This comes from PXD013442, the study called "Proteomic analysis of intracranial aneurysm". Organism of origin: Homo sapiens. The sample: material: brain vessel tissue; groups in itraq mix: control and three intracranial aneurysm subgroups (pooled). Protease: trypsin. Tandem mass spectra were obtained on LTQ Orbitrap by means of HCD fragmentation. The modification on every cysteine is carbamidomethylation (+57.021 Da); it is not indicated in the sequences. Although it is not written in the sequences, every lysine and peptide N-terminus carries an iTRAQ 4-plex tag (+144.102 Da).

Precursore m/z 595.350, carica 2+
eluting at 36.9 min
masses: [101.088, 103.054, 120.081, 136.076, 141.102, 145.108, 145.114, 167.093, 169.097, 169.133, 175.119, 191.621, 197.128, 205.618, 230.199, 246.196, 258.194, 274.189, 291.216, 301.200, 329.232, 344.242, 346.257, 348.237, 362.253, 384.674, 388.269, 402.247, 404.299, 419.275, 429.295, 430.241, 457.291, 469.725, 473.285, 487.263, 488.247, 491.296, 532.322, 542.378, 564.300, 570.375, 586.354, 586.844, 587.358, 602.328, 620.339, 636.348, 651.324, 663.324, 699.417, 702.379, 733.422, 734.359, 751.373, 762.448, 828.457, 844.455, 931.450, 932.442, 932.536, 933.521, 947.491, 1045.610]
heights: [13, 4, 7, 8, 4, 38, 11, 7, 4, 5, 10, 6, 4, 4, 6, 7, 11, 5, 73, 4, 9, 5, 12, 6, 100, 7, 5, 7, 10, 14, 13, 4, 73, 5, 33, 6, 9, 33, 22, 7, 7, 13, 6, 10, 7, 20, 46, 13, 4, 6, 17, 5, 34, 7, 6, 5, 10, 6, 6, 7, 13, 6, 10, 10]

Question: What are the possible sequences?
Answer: LAQLEEAK - 99%

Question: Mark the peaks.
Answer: cleaved tag 145.108; a1 230.199; b1 258.194; y1-NH3 274.189; y1 291.216; b2 329.232; y2-H2O 344.242; y2 362.253; a3 429.295; b3 457.291; y3-H2O 473.285; y3 491.296; a4 542.378; b4 570.375; precursor-H2O++ 586.354; precursor-NH3++ 586.844; y4-H2O 602.328; y4 620.339; b5 699.417; y5 733.422; b6 828.457; y6-NH3 844.455